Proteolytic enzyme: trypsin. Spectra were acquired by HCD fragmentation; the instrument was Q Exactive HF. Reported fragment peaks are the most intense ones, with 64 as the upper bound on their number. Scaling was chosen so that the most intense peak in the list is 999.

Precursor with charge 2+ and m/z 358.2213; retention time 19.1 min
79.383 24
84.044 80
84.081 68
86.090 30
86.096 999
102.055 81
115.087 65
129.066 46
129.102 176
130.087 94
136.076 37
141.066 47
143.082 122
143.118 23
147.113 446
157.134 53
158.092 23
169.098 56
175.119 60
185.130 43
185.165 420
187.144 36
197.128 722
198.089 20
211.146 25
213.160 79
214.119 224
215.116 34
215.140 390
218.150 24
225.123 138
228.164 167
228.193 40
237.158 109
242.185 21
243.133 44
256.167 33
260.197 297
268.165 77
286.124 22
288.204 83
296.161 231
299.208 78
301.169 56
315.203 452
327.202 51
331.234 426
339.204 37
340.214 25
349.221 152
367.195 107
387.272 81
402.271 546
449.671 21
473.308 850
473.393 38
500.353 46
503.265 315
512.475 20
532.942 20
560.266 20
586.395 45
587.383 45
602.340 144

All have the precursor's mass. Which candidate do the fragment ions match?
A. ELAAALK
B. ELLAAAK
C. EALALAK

Answer: A

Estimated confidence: firm
Fragment assignments:
147.11: y1
260.20: y2
331.23: y3
402.27: y4
473.31: y5
237.16: y5^2+
586.40: y6
243.13: b2
129.10: y1-H2O
130.09: y1-NH3
242.19: y2-H2O
225.12: b2-H2O
296.16: b3-H2O
367.20: b4-H2O
102.06: a1
215.14: a2
115.09: int. AA-CO
143.08: int. AA
157.13: int. LA-CO
185.13: int. LA
214.12: int. AAA
256.17: int. LAA
327.20: int. LAAA
84.04: imm(E-H2O)
84.08: imm(K-NH3)
86.10: imm(L/I)